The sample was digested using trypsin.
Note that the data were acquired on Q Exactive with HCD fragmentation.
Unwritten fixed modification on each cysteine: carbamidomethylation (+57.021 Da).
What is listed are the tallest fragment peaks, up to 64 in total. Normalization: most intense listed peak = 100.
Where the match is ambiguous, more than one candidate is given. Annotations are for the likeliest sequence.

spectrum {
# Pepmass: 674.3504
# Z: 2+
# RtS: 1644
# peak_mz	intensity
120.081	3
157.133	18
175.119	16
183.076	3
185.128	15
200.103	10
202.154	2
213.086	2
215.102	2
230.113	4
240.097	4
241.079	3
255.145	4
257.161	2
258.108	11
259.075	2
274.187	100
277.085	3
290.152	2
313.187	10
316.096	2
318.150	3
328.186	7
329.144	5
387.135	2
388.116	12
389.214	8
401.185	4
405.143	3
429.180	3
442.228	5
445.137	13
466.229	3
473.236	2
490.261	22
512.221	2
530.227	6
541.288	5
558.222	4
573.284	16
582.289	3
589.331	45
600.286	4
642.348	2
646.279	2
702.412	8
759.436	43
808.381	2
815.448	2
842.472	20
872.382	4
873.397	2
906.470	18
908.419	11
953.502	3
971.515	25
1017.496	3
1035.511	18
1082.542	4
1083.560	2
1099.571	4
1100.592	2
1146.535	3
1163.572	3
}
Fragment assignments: 175.119 = y1 +R; 274.187 = y2 +V; 389.214 = y3 +D; 490.261 = y4 +T; 589.331 = y5 +V; 702.412 = y6 +I; 759.436 = y7 +G; 906.470 = y8 +M(ox); 1035.511 = y9 +E; 1163.572 = y10 +Q; 582.289 = y10++; 185.128 = b2 +LA; 313.187 = b3 +Q; 442.228 = b4 +E; 257.161 = y2-NH3; 473.236 = y4-NH3; 842.472 = y8-CH4SO; 971.515 = y9-CH4SO; 1017.496 = y9-H2O; 1099.571 = y10-CH4SO; 1146.535 = y10-NH3; 573.284 = y10-H2O++; 157.133 = a2; 642.348 = p-CH4SO++; 200.103 = int AQ; 215.102 = int DV; 230.113 = int QE-CO; 240.097 = int QE-H2O; 258.108 = int QE; 259.075 = int EM(ox)-H2O; 277.085 = int EM(ox); 318.150 = int M(ox)GI; 329.144 = int AQE; 387.135 = int QEM(ox)-H2O; 405.143 = int QEM(ox)
Candidate peptides:
1. LAQEM(ox)GIVTDVR, secure, 99%
Modified residues: oxidation on M5
Formula: C56H98N16O20S
Calculated monoisotopic mass: 1346.6864 Da
Share of listed intensity explained: 79%
Backbone bonds with an ion: 10 of 11
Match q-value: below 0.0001
Order taken from the database: L1-A2